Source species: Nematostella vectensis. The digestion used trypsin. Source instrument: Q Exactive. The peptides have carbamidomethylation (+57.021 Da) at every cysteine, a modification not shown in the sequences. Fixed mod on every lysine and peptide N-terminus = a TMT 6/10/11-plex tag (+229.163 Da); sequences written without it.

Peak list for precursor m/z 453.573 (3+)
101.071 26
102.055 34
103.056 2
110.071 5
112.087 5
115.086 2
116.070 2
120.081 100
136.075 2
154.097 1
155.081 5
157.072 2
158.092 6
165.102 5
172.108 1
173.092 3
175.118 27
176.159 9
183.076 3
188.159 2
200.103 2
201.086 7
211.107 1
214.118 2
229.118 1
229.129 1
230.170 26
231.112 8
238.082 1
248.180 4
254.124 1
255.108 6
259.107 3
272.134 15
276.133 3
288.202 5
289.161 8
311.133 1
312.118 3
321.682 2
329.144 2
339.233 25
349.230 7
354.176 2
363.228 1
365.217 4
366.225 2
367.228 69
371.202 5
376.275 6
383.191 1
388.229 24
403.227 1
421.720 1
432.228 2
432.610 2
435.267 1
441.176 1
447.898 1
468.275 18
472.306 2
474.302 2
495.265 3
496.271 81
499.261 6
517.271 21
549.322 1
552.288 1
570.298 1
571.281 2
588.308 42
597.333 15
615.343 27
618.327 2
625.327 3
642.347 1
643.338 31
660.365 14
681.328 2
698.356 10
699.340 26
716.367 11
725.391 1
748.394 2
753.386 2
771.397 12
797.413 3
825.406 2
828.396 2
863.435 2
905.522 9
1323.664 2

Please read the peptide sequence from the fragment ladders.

The uncharged mass of the precursor at m/z 453.573 (3+) is 1357.697 Da.

Take water plus a proton (19.018) as the start and read the y series from the C-terminus:
y1 175.118: +156.100 = R
y2 289.161: +114.043 = N
y3 388.229: +99.068 = V
y4 517.271: +129.042 = E
y5 588.308: +71.037 = A
y6 716.367: +128.059 = Q
y7 863.435: +147.068 = F
Subtract the last y ion from the whole peptide (MH+): 495.27 = a gap that fits E + H, after taking off the terminal +229.16 (order open)

For the b series, read from the N-terminus and start from a proton (1.007):
b1 367.228: +366.221 = H with the terminal +229.16
b2 496.271: +129.043 = E
b3 643.338: +147.067 = F
b4 771.397: +128.059 = Q

It matches HEFQAEVNR, which is 1357.694 Da by calculation.

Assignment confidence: 0.99
Matched peaks:
101.071	imm. Q
102.055	imm. E
110.071	imm. H
112.087	imm. R-17
120.081	imm. F
158.092	y(1)-17
172.108	int QA-28
173.092	int AE-28
175.118	y(1)
183.076	int AE-18
200.103	int QA
201.086	int AE
211.107	int EV-18
214.118	int VN
229.118	int EV
230.170	whole tag
272.134	y(2)-17
276.133	int FQ
289.161	y(2)
311.133	int QAE-18
329.144	int QAE
339.233	a(1)
367.228	b(1)
371.202	y(3)-17
388.229	y(3)
421.720	b(5)^2+
447.898	p-17^3+
468.275	a(2)
496.271	b(2)
499.261	y(4)-18
517.271	y(4)
570.298	y(5)-18
571.281	y(5)-17
588.308	y(5)
615.343	a(3)
625.327	b(3)-18
643.338	b(3)
698.356	y(6)-18
699.340	y(6)-17
716.367	y(6)
753.386	b(4)-18
771.397	b(4)
825.406	b(5)-17
863.435	y(7)